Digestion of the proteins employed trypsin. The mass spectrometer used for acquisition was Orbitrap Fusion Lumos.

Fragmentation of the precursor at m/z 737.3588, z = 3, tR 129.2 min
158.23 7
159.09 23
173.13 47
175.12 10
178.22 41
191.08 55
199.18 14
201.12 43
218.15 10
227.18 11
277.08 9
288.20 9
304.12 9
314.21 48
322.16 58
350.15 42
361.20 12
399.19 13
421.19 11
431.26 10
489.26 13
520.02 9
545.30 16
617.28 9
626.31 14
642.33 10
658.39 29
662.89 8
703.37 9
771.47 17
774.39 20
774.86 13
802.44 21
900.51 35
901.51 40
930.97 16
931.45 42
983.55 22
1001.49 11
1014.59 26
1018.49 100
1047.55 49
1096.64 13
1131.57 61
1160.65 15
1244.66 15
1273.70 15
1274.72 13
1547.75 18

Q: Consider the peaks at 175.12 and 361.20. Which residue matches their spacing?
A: The residue matching the gap of 186.08 is tryptophan (W), residue mass 186.08.

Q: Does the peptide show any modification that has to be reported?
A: None.

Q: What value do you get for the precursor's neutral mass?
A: In daltons, 2209.055, from (m/z − 1.00728) × 3.

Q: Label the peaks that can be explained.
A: 175.12: y(1) +R | 361.20: y(2) +W | 489.26: y(3) +Q | 626.31: y(4) +H | 931.45: y(7) +GTF | 1018.49: y(8) +S | 1131.57: y(9) +I | 1244.66: y(10) +I | 1547.75: y(13) +SDT | 774.39: y(13)^2 | 930.97: y(16)^2 +AEI | 350.15: b(2) +YW | 421.19: b(3) +A | 322.16: a(2) | 159.09: immonium W

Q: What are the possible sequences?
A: YWAEISDTIISGTFHQWR 0.99
Probably mixed in: TVLIM(ox)ELINNVAK (2+, m/z 737.42): 201.12: b(2) | 218.15: y(2) | 314.21: b(3) | 545.30: y(5) | 658.39: y(6) | 703.37: b(6) | 771.47: y(7) | 900.51: y(8) | 1047.55: y(9)